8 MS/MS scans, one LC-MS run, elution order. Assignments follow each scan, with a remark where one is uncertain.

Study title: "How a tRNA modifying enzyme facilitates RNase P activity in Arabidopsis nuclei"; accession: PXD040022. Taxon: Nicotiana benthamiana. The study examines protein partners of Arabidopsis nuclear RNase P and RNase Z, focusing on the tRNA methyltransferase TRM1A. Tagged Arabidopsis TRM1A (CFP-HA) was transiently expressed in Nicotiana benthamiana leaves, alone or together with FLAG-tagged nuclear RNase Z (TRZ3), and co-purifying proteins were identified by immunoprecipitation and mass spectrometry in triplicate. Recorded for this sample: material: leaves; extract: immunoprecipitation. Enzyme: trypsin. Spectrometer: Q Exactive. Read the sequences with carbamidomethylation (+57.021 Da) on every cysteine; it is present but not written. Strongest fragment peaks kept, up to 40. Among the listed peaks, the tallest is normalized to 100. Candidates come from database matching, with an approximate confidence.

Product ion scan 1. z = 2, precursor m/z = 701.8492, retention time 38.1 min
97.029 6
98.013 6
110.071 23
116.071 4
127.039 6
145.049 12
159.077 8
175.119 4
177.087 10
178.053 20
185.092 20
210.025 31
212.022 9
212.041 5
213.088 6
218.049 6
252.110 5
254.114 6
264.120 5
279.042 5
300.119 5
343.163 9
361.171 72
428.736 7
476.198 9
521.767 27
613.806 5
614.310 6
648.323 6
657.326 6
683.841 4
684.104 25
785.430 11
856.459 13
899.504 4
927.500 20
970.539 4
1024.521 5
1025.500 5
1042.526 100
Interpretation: KRAAAASEAADPSSA [0.99]
Monoisotopic mass: 1401.6848 Da; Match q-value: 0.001
Assigned peaks: 159.077 y2-H2O; 177.087 y2; 185.092 int. PS; 213.088 int. DP; 264.120 y3; 300.119 int. DPS; 343.163 y4-H2O; 361.171 y4; 428.736 b9++; 476.198 y5; 521.767 b11++; 613.806 b13++; 614.310 b13++ M+1; 648.323 b14-H2O++; 657.326 b14++; 785.430 b8; 856.459 b9; 899.504 a10; 927.500 b10; 1024.521 b11-H2O; 1025.500 b11-NH3; 1042.526 b11

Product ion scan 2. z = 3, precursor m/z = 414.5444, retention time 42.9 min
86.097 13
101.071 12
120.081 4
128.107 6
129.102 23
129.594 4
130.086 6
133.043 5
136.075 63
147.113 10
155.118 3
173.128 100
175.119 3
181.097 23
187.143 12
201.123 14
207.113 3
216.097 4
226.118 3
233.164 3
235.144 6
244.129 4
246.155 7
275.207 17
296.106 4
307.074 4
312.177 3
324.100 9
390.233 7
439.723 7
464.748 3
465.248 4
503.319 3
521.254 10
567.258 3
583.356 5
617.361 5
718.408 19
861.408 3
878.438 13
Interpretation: TVYCTNIDKK [0.99]
Monoisotopic mass: 1240.6122 Da; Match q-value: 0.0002
Assigned peaks: 86.097 immonium L/I; 129.102 y1-H2O; 129.594 y2-NH3++; 130.086 y1-NH3; 133.043 immonium C(cam); 136.075 immonium Y; 147.113 y1; 173.128 a2; 201.123 b2; 216.097 int. TN; 244.129 int. DK; 275.207 y2; 296.106 int. YC-CO; 324.100 int. YC; 390.233 y3; 439.723 y7++; 503.319 y4; 521.254 y8++; 617.361 y5; 718.408 y6; 861.408 y7-NH3; 878.438 y7

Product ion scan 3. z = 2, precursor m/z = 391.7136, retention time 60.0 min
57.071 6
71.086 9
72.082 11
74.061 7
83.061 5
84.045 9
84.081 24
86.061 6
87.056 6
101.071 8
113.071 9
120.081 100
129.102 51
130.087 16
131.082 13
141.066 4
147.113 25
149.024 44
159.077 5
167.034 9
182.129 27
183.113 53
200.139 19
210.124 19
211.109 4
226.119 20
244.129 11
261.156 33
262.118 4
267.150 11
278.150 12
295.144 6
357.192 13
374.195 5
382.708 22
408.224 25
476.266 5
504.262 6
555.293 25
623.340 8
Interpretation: unassigned

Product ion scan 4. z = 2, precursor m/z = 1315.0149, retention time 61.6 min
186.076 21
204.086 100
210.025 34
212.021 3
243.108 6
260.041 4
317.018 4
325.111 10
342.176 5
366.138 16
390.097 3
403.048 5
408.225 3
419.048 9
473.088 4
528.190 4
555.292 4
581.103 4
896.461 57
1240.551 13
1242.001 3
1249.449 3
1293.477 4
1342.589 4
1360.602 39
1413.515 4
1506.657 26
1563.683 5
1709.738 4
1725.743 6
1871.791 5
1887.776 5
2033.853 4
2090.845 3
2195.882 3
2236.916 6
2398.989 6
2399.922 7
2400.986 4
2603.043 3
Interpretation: no reliable match

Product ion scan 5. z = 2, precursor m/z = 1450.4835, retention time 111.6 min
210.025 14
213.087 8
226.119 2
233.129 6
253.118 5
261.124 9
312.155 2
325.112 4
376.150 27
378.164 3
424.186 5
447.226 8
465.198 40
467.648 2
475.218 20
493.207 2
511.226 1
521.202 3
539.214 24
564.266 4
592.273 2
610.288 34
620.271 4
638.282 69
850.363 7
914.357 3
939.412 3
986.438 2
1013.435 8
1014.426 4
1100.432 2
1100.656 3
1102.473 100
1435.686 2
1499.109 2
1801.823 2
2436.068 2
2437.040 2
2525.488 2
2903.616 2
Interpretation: no reliable match

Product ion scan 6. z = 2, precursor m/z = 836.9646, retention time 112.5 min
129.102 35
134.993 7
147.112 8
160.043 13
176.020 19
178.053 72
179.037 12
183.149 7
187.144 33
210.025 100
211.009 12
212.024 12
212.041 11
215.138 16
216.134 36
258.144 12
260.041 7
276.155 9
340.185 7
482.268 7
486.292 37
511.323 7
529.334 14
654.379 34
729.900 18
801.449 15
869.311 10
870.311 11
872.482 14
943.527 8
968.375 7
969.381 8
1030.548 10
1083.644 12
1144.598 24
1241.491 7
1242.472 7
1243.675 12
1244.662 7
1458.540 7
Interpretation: not identified

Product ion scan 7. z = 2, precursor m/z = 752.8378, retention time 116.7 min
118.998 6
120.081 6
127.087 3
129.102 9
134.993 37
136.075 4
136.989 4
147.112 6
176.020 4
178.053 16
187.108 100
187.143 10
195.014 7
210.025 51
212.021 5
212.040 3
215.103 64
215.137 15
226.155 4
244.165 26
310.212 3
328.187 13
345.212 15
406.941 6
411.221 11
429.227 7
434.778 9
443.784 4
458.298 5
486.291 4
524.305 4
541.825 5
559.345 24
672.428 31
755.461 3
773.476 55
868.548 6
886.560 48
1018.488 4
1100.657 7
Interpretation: no reliable match

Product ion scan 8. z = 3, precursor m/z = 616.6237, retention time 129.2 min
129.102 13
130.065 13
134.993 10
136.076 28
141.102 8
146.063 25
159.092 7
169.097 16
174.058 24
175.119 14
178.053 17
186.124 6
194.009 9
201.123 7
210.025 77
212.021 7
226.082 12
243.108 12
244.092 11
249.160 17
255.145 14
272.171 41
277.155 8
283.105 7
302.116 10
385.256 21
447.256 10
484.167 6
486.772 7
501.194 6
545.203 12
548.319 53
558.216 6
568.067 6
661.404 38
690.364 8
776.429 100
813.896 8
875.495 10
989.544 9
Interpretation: (+42.01)-MQNEEGQNVDLYIPR [0.99]
Monoisotopic mass: 1846.8520 Da; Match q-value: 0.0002
Assigned peaks: 136.076 immonium Y; 146.063 a1; 174.058 b1; 175.119 y1; 226.082 int. NE-H2O; 243.108 int. QN; 244.092 int. NE; 249.160 int. LY-CO; 255.145 y2-NH3; 272.171 y2; 277.155 int. LY; 302.116 b2; 385.256 y3; 501.194 int. QNEE; 545.203 b4; 548.319 y4; 661.404 y5; 776.429 y6; 875.495 y7; 989.544 y8